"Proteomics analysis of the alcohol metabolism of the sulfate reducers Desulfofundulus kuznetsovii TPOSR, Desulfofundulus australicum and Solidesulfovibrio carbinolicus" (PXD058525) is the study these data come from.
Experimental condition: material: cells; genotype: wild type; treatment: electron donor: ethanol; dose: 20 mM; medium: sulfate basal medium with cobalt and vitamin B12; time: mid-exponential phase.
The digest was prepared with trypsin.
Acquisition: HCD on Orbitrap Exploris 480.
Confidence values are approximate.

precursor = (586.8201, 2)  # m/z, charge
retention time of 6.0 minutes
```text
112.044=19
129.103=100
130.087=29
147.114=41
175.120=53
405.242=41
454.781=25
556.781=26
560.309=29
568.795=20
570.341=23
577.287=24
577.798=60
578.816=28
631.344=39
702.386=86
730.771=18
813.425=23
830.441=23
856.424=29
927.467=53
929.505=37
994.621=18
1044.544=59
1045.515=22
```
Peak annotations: 129.103 is y1-H2O | 130.087 is y1-NH3 | 147.114 is y1 | 560.309 is y6 | 631.344 is y7 | 702.386 is y8 | 813.425 is y9-NH3 | 830.441 is y9 | 856.424 is b9 | 927.467 is b10 | 929.505 is y10 | 1044.544 is y11
Proposed peptide: KDVQAAGGEAVK
Confidence: near certain, 99%
Could also be: -
Modified residues: none; Calculated mass: 1171.6197 Da; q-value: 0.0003; Source protein: Heterodisulfide reductase subunit E (C3Y92_17690, A0A4P6HNY6); Position in protein: 15-26; Cleavage: one end was not made by the enzyme; Order not shown by the fragments: G7-E9